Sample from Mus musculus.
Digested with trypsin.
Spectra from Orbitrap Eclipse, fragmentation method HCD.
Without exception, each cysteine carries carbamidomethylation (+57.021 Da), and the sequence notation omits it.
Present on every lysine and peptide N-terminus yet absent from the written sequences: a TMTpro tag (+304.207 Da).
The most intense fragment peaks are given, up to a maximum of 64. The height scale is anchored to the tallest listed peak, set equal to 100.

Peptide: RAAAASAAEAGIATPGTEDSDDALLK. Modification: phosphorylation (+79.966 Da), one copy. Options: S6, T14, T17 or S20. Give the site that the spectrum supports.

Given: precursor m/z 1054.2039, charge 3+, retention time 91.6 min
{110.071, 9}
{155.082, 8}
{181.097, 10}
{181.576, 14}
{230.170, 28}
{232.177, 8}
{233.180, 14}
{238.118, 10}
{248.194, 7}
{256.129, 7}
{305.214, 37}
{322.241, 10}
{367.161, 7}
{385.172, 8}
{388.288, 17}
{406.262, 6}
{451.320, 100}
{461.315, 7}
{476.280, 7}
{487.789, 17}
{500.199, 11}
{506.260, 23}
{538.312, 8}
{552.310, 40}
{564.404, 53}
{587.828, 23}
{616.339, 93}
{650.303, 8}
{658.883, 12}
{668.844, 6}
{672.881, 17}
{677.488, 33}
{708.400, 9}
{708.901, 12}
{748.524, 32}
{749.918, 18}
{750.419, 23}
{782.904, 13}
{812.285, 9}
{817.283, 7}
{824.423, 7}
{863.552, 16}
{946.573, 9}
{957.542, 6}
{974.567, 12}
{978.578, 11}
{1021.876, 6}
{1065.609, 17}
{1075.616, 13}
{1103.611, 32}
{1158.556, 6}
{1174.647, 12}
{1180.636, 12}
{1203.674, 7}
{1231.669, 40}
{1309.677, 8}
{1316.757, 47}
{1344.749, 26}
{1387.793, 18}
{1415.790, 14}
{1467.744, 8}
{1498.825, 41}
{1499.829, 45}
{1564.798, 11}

ion(s): y_12++ at 782.904, y_11 at 1467.744 and y_12 at 1564.798 | fits: T14 | does not fit: T17. There is a fit between y_12++ at 782.904, y_7 at 1065.609 and y_8 at 1180.636 and T14, and none between y_12++ at 782.904, y_7 at 1065.609 and y_8 at 1180.636 and S20. Modification at T14 explains b_9++ at 552.310, b_11++ at 616.339 and b_11 at 1231.669; modification at S6 does not. The modified residue is T14: RAAAASAAEAGIAT(+79.97)PGTEDSDDALLK.

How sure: 0.99
Peak assignments: int PG at 155.082 | int PGT-H2O at 238.118 | int PGT at 256.129 | intact tag at 305.214 | int PGTE at 385.172 | y_1 at 451.320 | b_1 at 461.315 | b_8++ at 487.789 | int PGTED at 500.199 | b_9++ at 552.310 | y_2 at 564.404 | b_10++ at 587.828 | b_11++ at 616.339 | b_12++ at 672.881 | y_3 at 677.488 | b_13++ at 708.400 | b_13++ iso1 at 708.901 | y_4 at 748.524 | b_14-H3PO4++ at 749.918 | b_14-H3PO4++ iso1 at 750.419 | y_12++ at 782.904 | y_13-H3PO4++ at 824.423 | y_5 at 863.552 | a_8 at 946.573 | b_8-NH3 at 957.542 | b_8 at 974.567 | y_6 at 978.578 | y_7 at 1065.609 | a_9 at 1075.616 | b_9 at 1103.611 | b_10 at 1174.647 | y_8 at 1180.636 | a_11 at 1203.674 | b_11 at 1231.669 | y_9 at 1309.677 | a_12 at 1316.757 | b_12 at 1344.749 | a_13 at 1387.793 | b_13 at 1415.790 | y_11 at 1467.744 | b_14-H3PO4 at 1498.825 | b_14-H3PO4 iso1 at 1499.829 | y_12 at 1564.798